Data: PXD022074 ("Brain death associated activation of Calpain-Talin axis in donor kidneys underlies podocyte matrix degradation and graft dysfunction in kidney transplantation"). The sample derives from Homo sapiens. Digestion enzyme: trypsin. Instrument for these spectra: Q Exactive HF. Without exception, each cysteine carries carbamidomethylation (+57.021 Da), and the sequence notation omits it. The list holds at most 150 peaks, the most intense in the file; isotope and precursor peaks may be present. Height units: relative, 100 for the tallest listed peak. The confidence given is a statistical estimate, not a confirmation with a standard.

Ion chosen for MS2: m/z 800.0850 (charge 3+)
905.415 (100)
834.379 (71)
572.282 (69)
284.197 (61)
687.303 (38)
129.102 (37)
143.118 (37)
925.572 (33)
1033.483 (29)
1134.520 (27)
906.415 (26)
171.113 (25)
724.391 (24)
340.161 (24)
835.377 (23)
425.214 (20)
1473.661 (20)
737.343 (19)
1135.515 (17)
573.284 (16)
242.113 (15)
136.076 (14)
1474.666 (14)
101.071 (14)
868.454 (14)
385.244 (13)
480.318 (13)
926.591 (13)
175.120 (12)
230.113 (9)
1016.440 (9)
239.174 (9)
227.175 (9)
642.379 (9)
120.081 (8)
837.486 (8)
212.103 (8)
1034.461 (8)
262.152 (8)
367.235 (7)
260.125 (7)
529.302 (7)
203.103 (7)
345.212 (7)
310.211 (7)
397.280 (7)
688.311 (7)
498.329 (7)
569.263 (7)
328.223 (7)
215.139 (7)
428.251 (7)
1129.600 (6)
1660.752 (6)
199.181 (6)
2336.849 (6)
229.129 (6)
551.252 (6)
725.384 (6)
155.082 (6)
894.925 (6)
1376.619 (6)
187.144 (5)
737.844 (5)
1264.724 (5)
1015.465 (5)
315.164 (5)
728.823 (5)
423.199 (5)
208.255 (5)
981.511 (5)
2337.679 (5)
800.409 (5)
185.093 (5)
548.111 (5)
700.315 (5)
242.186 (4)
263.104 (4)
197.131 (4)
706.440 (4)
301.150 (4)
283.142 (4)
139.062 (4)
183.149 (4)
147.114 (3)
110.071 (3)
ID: GLILTLKGEPGGQTQAFDFYSR, probability 0.99
Chemical formula: C109H168N28O33
Intensity explained: 72%
Source protein: Phenazine biosynthesis-like domain-containing protein (PBLD, P30039)
Observed mass: 2397.233 Da
Residues whose order the peaks leave open: G1-L2, L6-E9, G11-Q13
Assigned peaks: 905.415 [y7], 834.379 [y6], 572.282 [y4], 284.197 [b3], 687.303 [y5], 143.118 [a2], 925.572 [b9], 1033.483 [y8], 1134.520 [y9], 906.415 [y7 isotope], 171.113 [b2], 340.161 [PGGQ internal], 835.377 [y6 isotope], 425.214 [y3], 737.343 [y13++], 1135.515 [y9 isotope], 573.284 [y4 isotope], 136.076 [Y immonium], 101.071 [Q immonium], 480.318 [b5-H2O], 175.120 [y1], 230.113 [QT internal], 1016.440 [y8-NH3], 227.175 [LI internal], 120.081 [F immonium], 212.103 [PGG internal], 262.152 [y2], 310.211 [ILT-H2O internal], 397.280 [b4], 688.311 [y5 isotope], 498.329 [b5], 328.223 [ILT internal], 215.139 [LT internal], 428.251 [LKGE internal], 199.181 [LI-CO internal], 155.082 [PG internal], 1376.619 [y12], 187.144 [LT-CO internal], 737.844 [y13++ isotope], 1264.724 [b13], 1015.465 [y8-H2O], 315.164 [KGE internal], 728.823 [y13-NH3++], 242.186 [LK internal], 263.104 [FD internal], 197.131 [LT-H2O internal], 301.150 [TQA internal], 283.142 [TQA-H2O internal]